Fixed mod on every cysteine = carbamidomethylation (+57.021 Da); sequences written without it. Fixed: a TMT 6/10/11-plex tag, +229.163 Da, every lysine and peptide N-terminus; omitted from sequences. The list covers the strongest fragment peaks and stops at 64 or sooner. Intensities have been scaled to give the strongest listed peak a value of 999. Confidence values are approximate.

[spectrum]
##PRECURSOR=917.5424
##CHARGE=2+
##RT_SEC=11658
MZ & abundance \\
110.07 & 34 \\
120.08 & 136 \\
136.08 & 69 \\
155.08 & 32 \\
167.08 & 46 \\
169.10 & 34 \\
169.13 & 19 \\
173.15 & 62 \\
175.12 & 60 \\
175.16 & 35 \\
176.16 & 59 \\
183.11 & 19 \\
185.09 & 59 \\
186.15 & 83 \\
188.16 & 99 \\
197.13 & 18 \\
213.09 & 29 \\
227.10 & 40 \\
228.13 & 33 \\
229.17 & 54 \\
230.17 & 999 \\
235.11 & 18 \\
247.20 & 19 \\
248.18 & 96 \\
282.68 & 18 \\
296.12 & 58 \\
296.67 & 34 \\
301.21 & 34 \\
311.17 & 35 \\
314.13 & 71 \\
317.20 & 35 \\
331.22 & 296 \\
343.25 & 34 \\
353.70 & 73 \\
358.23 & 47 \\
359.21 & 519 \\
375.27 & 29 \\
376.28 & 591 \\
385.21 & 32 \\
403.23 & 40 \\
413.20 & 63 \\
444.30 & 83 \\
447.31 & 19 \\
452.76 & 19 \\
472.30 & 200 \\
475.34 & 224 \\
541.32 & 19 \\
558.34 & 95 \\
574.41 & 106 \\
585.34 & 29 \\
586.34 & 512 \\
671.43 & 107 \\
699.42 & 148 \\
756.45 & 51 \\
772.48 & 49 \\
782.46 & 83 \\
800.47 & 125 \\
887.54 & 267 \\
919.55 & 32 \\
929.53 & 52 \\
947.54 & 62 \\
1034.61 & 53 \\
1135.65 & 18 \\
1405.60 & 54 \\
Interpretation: ELNLTFPSEVVK
Confidence: 0.99
Formula: C79[13C]8H142N16[15N]2O24; Calculated mass: 1833.0653 Da; Explained intensity: 77%; Bond coverage: 9 of 11; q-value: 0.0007; From protein: Photosystem I assembly protein Ycf4 (ycf4, Q4G3A9); Protein positions: 105-116; Precursor neutral mass: 1833.070 Da; Order not fixed by the main ion series: P7-E9
Explained peaks: 120.08: Imm-F; 167.08: int. PS-H2O; 185.09: int. PS; 228.13: int. LN; 230.17: whole tag; 296.12: int. PSE-H2O; 314.13: int. PSE; 331.22: a1; 359.21: b1; 376.28: y1; 413.20: int. PSEV; 444.30: a2; 472.30: b2; 475.34: y2; 558.34: a3; 574.41: y3; 586.34: b3; 671.43: a4; 699.42: b4; 772.48: y5-H2O; 782.46: b5-H2O; 800.47: b5; 887.54: y6; 919.55: a6; 929.53: b6-H2O; 947.54: b6; 1034.61: y7; 1135.65: y8

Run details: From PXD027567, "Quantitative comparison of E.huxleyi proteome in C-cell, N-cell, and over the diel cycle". The sample was prepared from Emiliania huxleyi. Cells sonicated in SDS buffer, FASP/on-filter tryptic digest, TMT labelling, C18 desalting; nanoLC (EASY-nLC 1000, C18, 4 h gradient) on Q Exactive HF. Protease for the digest: trypsin. Data were collected with HCD fragmentation on Q Exactive HF.